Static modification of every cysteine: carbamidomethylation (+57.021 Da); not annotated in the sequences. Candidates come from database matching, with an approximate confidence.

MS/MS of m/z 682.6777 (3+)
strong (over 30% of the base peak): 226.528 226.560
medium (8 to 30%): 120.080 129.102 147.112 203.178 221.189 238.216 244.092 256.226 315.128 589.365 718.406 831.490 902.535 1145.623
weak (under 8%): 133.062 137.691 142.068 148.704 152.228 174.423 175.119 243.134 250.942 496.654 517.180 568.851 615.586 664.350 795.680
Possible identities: {"DQAMQDLVNEALDILTTR": "fairly high"}
Elemental formula: C85H144N24O32S | Theoretical neutral mass: 2045.0099 Da | Precursor mass error: +0.7 ppm | Order not fixed by the main ion series: D1-Q2, M4-V8, N9-E10, D13-T17
Identified fragments:
b2 244.092
y7 831.490
y6 718.406
b3 315.128
y8 902.535
y10 1145.623
y1 175.119

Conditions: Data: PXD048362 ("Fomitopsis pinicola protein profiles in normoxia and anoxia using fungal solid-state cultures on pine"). The origin of the sample is Fomitopsis pinicola. Proteins were digested with trypsin. The instrument used was Orbitrap Exploris 480.